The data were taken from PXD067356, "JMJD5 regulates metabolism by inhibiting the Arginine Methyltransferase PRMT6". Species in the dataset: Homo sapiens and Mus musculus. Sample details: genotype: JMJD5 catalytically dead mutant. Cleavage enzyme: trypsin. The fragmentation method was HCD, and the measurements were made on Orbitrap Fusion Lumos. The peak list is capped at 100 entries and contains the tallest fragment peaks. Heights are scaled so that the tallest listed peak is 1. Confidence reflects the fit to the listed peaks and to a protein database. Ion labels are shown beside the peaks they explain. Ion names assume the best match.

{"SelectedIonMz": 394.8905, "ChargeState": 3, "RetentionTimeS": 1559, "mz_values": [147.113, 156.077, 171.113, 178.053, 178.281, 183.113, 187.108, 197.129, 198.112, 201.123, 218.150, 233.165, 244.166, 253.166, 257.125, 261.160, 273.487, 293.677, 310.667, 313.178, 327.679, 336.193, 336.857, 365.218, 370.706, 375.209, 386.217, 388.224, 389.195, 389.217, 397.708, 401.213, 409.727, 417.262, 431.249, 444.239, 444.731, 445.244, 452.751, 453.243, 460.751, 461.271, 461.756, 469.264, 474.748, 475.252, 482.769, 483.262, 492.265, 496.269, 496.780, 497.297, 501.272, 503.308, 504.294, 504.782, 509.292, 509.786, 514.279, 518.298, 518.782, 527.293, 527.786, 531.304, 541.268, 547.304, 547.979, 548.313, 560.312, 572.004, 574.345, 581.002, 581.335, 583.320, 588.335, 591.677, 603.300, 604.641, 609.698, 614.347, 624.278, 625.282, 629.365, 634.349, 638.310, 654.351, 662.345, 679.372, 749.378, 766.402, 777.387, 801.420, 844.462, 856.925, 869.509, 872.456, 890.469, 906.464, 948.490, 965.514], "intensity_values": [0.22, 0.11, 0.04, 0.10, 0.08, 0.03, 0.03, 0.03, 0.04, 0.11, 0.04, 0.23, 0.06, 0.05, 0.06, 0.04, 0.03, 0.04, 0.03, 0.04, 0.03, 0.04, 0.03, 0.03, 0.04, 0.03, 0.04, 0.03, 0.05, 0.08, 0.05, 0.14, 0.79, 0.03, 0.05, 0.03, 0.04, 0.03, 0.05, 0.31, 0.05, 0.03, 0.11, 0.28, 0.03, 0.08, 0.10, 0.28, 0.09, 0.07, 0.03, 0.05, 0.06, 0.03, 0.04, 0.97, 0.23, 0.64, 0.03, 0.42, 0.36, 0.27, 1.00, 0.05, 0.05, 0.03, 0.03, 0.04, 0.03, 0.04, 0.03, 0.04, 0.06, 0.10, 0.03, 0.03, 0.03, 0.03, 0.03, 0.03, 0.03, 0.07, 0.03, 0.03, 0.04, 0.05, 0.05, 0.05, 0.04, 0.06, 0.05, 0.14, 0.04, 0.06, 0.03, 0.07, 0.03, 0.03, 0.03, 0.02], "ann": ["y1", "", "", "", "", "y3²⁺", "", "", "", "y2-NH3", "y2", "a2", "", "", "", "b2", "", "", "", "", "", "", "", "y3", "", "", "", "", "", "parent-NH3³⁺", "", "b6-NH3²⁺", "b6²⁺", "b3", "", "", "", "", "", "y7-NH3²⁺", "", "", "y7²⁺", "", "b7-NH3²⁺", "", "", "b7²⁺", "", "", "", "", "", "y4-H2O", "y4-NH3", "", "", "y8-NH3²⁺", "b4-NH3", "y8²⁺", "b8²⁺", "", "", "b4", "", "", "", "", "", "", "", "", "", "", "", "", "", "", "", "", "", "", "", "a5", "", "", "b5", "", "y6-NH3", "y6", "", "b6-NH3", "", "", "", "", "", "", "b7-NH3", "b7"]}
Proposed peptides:
  FLRNMRFAK [very high, 99%]
Modifications: none | Molecular formula: C54H87N17O11S | Intensity explained: 43% | Bond coverage: 8 of 8 | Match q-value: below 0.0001 | Observed mass: 1181.650 Da